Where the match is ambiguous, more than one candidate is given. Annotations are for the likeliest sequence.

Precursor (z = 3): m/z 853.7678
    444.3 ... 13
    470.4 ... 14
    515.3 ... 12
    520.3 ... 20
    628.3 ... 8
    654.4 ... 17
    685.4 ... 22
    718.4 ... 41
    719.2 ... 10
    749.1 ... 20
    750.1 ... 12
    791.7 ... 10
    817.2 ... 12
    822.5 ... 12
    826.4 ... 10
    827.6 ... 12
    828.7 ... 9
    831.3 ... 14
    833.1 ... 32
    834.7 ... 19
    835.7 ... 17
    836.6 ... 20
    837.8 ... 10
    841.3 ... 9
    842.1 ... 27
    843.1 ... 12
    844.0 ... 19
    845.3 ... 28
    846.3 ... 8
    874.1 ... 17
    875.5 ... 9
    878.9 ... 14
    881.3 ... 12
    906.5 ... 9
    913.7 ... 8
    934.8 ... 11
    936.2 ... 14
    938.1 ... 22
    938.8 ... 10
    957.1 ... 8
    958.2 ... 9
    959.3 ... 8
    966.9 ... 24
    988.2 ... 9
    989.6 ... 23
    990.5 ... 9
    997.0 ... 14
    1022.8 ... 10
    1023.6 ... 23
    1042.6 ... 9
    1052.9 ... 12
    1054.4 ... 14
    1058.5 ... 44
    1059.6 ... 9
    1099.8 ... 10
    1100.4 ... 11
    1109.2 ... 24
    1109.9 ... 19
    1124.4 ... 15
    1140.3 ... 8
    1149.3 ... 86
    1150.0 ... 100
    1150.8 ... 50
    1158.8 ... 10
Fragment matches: y4 = 444.3; y5 = 515.3; y6 = 628.3; y7 = 685.4; y15(2+) = 827.6; b9 = 906.5; b16(2+) = 881.3; b17(2+) = 938.1; b20(2+) = 1058.5; b21(2+) = 1109.2; b22(2+) = 1158.8
Candidate: ASLDSM[Oxidation]LGDLEQELQDLGIATVPK
Match confidence: 0.90
PTMs: oxidation on M6
Elemental formula: C109H183N27O41S
Calculated monoisotopic mass: 2558.2785 Da
Mass error: +1.2 ppm
Backbone bonds with an ion: 8 of 23
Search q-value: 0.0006
Protein's organism: Mus musculus

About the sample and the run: In terms of species, the sample is from Mus musculus. Conditions of this sample: run type: fraction series; material: bone marrow-derived macrophage conditioned medium; medium: serum-free medium; time: 24 hours culture; extract: SDS-PAGE gel slices, in-gel trypsin digest. Proteolysis was carried out with trypsin. The instrument used was LTQ Orbitrap. The fragment scans are low resolution (about ±0.5 m/z).